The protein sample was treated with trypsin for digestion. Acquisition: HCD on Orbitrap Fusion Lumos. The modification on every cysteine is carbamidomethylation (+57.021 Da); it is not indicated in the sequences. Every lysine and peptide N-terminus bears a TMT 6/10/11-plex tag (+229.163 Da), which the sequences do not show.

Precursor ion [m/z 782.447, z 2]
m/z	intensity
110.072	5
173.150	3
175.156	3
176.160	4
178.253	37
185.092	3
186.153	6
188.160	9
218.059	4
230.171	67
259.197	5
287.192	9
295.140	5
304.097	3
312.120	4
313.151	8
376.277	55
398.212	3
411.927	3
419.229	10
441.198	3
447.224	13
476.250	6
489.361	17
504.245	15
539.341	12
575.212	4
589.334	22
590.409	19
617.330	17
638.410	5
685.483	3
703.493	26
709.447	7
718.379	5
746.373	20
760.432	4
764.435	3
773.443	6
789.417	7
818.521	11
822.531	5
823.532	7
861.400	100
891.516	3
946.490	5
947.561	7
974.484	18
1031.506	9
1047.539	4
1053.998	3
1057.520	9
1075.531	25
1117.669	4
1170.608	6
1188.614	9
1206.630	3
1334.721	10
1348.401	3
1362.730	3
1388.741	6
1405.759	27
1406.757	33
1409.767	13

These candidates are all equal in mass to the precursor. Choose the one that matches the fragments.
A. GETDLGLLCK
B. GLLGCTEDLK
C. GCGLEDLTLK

Candidate C: GCGLEDLTLK. The b and y ions that match come to 3 for A, 5 for B and 16 for C.

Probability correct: 99%
Peak identities: y_1 at 376.28 | y_2 at 489.36 | y_3 at 590.41 | y_4 at 703.49 | y_5 at 818.52 | y_6 at 947.56 | y_8 at 1117.67 | b_1 at 287.19 | b_2 at 447.22 | b_3 at 504.25 | b_4 at 617.33 | b_5 at 746.37 | b_6 at 861.40 | b_7 at 974.48 | b_8 at 1075.53 | b_9 at 1188.61 | y_4-H2O at 685.48 | b_8-H2O at 1057.52 | b_9-H2O at 1170.61 | a_1 at 259.20 | a_2 at 419.23 | a_3 at 476.25 | a_4 at 589.33 | a_5 at 718.38 | a_7 at 946.49 | a_8 at 1047.54 | precursor-H2O 2+ at 773.44 | internal-CG at 218.06 | whole tag at 230.17